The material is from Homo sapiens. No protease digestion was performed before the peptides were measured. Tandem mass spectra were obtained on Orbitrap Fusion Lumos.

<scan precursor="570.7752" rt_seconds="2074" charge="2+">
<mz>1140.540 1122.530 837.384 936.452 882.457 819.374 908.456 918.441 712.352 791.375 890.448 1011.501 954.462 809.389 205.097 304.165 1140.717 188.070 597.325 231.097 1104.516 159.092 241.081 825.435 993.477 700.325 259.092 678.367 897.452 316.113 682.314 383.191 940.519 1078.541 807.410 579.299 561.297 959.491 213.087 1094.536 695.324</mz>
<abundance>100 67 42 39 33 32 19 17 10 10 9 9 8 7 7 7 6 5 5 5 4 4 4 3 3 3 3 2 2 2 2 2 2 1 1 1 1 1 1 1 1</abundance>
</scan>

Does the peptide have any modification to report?
No.

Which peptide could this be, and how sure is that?
EEGIDRHVW
Est. probability: 0.99

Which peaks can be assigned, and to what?
205.097 is y1; 304.165 is y2; 597.325 is y4; 712.352 is y5; 825.435 is y6; 882.457 is y7; 1011.501 is y8; 259.092 is b2; 316.113 is b3; 700.325 is b6; 837.384 is b7; 936.452 is b8; 695.324 is y5-17; 241.081 is b2-18; 682.314 is b6-18; 819.374 is b7-18; 918.441 is b8-18; 231.097 is a2; 809.389 is a7; 908.456 is a8; 1140.540 is precursor; 159.092 is imm(W)

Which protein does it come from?
Tubulin delta chain (TUBD1, Q9UJT1), residues 310 to 318.

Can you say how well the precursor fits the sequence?
The calculated m/z is 570.7753, so the error is -0.1 ppm.